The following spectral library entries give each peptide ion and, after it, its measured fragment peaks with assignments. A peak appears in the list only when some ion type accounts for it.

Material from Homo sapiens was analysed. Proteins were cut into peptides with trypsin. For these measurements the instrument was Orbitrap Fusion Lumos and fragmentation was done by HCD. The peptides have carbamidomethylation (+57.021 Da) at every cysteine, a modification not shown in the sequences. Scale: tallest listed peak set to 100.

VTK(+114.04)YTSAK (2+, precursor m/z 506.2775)
> 912.478=56 y7+
> 894.471=4 y7-H2O+
> 865.440=5 b7+
> 847.429=3 b7-H2O+
> 811.432=83 y6+
> 793.420=5 y6-H2O+
> 776.394=2 b6-H2O+
> 707.373=2 b5+
> 689.361=2 b5-H2O+
> 608.303=2 TK(+114.04)YT internal
> 569.291=63 y5+
> 551.284=2 y5-H2O+
> 497.272=38 p-H2O++
> 456.743=100 y7++
> 447.737=6 y7-H2O++
> 443.261=11 b3+
> 433.228=3 b7++
> 425.251=11 b3-H2O+
> 424.219=2 b7-H2O++
> 406.220=47 y6++
> 344.193=5 TK(+114.04) internal
> 305.182=20 y3+
> 218.150=9 y2+
> 201.123=44 b2+
> 200.139=2 y2-H2O+
> 183.113=2 b2-H2O+
> 173.128=39 a2+
> 147.113=16 y1+
How sure: confident

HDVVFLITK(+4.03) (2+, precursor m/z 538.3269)
> 938.579=67 y8+
> 907.505=7 b8-H2O+
> 824.463=47 b7+
> 823.555=60 y7+
> 796.471=8 a7+
> 724.482=24 y6+
> 711.382=84 b6+
> 683.387=14 a6+
> 625.419=15 y5+
> 598.298=26 b5+
> 529.313=24 p-H2O++
> 478.348=4 y4+
> 463.260=7 b8++
> 461.238=11 DVVF internal
> 459.297=4 VVFL internal
> 451.229=25 b4+
> 423.233=4 a4+
> 365.271=11 y3+
> 360.228=5 VFL internal
> 352.161=23 b3+
> 334.151=12 b3-H2O+
> 253.093=100 b2+
> 252.184=78 y2+
> 234.175=16 y2-H2O+
> 215.140=4 IT internal
> 151.137=23 y1+
How sure: confident

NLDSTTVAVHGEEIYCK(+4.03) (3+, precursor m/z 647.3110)
> 1308.648=3 y11+
> 1209.586=10 y10+
> 1138.549=7 y9+
> 1039.478=16 y8+
> 913.441=3 y16++
> 856.903=63 y15++
> 848.390=11 y15-NH3++
> 847.903=4 y15-H2O++
> 845.403=3 y6+
> 799.891=25 y14++ iso1
> 799.393=23 y14++
> 755.877=9 y13++
> 705.351=11 y12++
> 677.322=2 b13++
> 654.827=8 y11++
> 641.641=3 p-NH3+++
> 474.231=8 y3+
> 343.161=6 b3+
> 326.134=5 b3-NH3+
> 311.168=4 y2+
> 228.134=32 b2+
> 211.108=5 b2-NH3+
> 200.139=100 a2+
How sure: probable